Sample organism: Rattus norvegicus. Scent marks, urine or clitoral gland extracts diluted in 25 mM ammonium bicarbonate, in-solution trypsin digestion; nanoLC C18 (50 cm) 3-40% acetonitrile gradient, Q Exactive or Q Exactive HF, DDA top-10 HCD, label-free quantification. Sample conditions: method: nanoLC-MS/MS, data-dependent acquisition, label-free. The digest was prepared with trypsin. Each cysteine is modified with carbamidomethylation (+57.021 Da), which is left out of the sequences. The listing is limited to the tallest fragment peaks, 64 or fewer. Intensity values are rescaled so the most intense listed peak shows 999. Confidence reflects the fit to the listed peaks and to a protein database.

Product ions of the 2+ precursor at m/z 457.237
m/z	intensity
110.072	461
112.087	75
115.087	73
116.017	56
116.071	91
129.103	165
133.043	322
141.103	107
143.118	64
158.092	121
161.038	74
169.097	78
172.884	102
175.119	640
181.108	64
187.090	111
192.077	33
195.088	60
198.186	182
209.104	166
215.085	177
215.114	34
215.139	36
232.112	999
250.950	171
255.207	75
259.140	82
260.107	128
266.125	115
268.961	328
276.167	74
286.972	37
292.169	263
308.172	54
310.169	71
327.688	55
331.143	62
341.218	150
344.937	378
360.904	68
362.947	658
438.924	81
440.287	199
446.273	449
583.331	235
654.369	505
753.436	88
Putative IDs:
1) CVAHGITR: 99%
PTMs: only the fixed ones | Formula: C37H64N14O11S | Theoretical neutral mass: 912.4600 Da | Share of listed intensity explained: 59% | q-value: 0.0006 | Residues whose order the peaks leave open: G5-I6
Peaks accounted for: 110.072 Imm-H; 112.087 Imm-R-NH3; 133.043 a1; 158.092 y1-NH3; 175.119 y1; 181.108 int AH-CO; 195.088 int HG; 209.104 int AH; 215.139 int IT; 232.112 a2; 259.140 y2-NH3; 260.107 b2; 266.125 int AHG; 276.167 y2; 292.169 y5^2; 308.172 int VAH; 327.688 y6^2; 331.143 b3; 446.273 y4; 583.331 y5; 654.369 y6; 753.436 y7